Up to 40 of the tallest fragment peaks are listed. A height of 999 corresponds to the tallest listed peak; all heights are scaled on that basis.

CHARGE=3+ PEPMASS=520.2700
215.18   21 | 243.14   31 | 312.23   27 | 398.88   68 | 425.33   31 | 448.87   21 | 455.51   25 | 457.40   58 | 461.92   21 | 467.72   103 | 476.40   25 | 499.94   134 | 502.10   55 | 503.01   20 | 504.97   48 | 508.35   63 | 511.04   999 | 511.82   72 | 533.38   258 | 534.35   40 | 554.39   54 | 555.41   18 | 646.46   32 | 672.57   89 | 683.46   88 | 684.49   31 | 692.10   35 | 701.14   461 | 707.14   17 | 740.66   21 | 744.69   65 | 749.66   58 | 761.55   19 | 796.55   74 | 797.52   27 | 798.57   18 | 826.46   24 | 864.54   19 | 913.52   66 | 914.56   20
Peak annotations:
b9(2+) 457.40
y13(3+) 467.72
y4 476.40
y5 533.38
y5 M+1 534.35
b6 554.39
b6 M+1 555.41
y6 646.46
y12(2+) 672.57
y13(2+) 701.14
y14(2+) 744.69
y7 761.55
b9 913.52
b9 M+1 914.56
Proposed peptide: ASGPLKDEDIGSIEK (prob. 99%)
Modifications: none
Chemical formula: C66H111N17O26
Cleavages seen: 8 of 14
Neutral mass: 1557.788 Da

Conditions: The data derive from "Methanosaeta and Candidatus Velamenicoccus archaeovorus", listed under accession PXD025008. Conditions of this sample: run type: fraction series; organism: Methanosaeta and Candidatus Velamenicoccus archaeovorus (enrichment culture); material: cells; medium: methanogenic medium with limonene as carbon source; fraction: gel slice 10. The peptides result from digestion with trypsin. The instrument was LTQ Orbitrap Velos, and the fragmentation method was CID. Expect fragment mass errors of up to 0.5 m/z.